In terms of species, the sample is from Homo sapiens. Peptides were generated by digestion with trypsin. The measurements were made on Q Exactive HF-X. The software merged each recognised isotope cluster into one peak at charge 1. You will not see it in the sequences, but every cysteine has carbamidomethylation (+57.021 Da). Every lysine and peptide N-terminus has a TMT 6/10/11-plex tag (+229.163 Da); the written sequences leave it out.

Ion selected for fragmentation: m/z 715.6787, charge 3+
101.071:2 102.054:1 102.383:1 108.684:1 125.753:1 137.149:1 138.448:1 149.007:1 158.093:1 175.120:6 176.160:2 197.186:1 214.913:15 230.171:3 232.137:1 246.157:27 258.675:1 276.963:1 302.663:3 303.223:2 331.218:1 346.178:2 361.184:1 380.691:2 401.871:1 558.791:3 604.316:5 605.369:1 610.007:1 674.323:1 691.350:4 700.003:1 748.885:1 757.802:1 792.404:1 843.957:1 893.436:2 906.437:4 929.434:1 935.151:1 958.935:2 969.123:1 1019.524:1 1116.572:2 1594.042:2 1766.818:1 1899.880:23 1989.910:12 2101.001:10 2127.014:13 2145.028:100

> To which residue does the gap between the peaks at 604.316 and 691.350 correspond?
For a gap of 87.034, the match is serine (S), with residue mass 87.032.

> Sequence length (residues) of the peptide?
19 amino acid residues.

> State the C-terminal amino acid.
R, arginine.

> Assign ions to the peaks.
101.071 → Q immonium
102.054 → E immonium
158.093 → y1-NH3
175.120 → y1
230.171 → intact tag
246.157 → y2
302.663 → y5^2+
303.223 → a1
331.218 → b1
346.178 → y6^2+
361.184 → y3
604.316 → b4
674.323 → y6-NH3
691.350 → b5
792.404 → y7
906.437 → b7
1899.880 → b17
2145.028 → prec

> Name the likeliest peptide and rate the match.
  TGSESSQTGTSTTSSRN[+0.9840]AR, confident, 99%

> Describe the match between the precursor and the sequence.
m/z calculated: 715.6788. Resulting error: -0.1 ppm.

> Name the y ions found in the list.
y1, y2, y3, y5, y6 and y7.

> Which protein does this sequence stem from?
Eukaryotic translation initiation factor 4B (EIF4B, P23588), residues 420 to 438.

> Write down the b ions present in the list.
b1, b4, b5, b7 and b17.